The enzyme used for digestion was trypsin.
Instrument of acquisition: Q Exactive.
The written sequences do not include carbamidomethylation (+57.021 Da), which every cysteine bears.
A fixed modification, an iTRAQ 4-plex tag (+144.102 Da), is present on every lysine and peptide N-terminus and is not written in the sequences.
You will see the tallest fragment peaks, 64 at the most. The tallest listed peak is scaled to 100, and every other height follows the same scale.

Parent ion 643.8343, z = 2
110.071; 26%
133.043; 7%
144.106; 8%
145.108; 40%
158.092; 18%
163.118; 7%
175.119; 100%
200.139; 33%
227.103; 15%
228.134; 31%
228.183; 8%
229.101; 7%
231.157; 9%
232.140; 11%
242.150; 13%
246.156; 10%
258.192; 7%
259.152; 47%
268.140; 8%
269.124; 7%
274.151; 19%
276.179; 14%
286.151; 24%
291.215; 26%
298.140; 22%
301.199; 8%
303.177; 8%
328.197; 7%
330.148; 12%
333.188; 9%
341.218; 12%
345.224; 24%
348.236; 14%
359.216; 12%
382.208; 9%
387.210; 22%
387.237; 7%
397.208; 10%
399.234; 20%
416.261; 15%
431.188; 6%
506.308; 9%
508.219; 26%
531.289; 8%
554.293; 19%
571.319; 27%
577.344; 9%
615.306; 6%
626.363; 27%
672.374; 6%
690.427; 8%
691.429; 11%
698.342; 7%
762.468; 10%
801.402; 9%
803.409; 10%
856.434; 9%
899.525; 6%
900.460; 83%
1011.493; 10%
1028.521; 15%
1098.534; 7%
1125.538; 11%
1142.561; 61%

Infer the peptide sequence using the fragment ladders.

In neutral form, the 2+ precursor at m/z 643.8343 has a mass of 1285.654 Da.

The y series is read from the C-terminus and starts from water plus a proton (19.018):
y1 175.119: +156.101 = R
y3 345.224: +170.105 = perhaps A + V, or G + L/I (order unknown)
y5 571.319: +226.095 = perhaps E + P (order unknown)
y6 672.374: +101.055 = T
y7 803.409: +131.035 = M
y8 900.460: +97.051 = P
y9 1028.521: +128.061 = Q
Subtracting the last y ion from MH+: 258.14 = N with the terminal +144.10

With a proton (1.007) as the starting point, the b ladder from the N-terminus reads:
b1 259.152: +258.145 = N with the terminal +144.10
b2 387.210: +128.058 = Q
b4 615.306: +228.096 = perhaps D + L/I, or E + V, or M + P, or N + N (order unknown)

What the steps support is NQPMT[226.095][170.105]R; they leave the rest open.

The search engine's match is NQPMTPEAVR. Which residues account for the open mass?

226.095: PE, 226.095 by calculation
170.105: AV, 170.106 by calculation
The whole peptide comes to 1285.657 Da, against 1285.654 measured.

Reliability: 0.99
Interpreted peaks: 175.119 is y1; 900.460 is y8; 259.152 is b1; 145.108 is tag ion; 571.319 is y5; 345.224 is y3; 298.140 is internal-PEA; 387.210 is b2; 554.293 is y5-NH3; 158.092 is y1-NH3; 1028.521 is y9; 359.216 is a2; 330.148 is internal-PMT; 1011.493 is y9-NH3; 803.409 is y7; 397.208 is internal-PEAV; 231.157 is a1; 698.342 is b5-H2O; 328.197 is y3-NH3; 672.374 is y6; 615.306 is b4